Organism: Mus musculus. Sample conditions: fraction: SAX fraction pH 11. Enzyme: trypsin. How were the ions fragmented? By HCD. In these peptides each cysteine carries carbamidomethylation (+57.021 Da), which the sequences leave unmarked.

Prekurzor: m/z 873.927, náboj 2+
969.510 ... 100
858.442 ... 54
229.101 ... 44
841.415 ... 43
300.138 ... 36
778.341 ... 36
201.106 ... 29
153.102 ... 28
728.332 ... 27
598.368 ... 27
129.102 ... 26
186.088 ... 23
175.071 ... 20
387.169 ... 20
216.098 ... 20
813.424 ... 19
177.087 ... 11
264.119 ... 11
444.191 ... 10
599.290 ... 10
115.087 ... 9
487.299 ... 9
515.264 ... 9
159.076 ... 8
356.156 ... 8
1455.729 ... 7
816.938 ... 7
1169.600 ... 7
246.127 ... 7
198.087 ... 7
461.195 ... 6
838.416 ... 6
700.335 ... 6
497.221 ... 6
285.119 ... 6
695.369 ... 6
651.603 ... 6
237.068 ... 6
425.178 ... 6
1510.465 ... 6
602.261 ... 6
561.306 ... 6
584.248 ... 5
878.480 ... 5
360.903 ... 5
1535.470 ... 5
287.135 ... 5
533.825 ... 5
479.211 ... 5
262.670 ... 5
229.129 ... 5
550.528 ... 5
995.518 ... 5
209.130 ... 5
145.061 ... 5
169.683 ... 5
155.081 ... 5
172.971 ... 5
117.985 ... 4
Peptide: GGAADARELKPMASGASSA
Chance of being right: 0.90
Elemental formula: C70H119N23O27S
Observed mass: 1745.839 Da
Order taken from the database: G1-A3, A4-R7, P11-A13, S14-A16, S18-A19
Annotation: y2 at 177.087; y3 at 264.119; y6 at 479.211; y9 at 778.341; b3 at 186.088; b7 at 599.290; b8 at 728.332; b9 at 841.415; b10 at 969.510; y2-H2O at 159.076; y6-H2O at 461.195; b6-H2O at 425.178; a8 at 700.335; a9 at 813.424; internal ASG-H2O at 198.087; internal ASG at 216.098; internal ASGA at 287.135; internal PMA at 300.138; internal PMAS at 387.169; internal PMASG at 444.191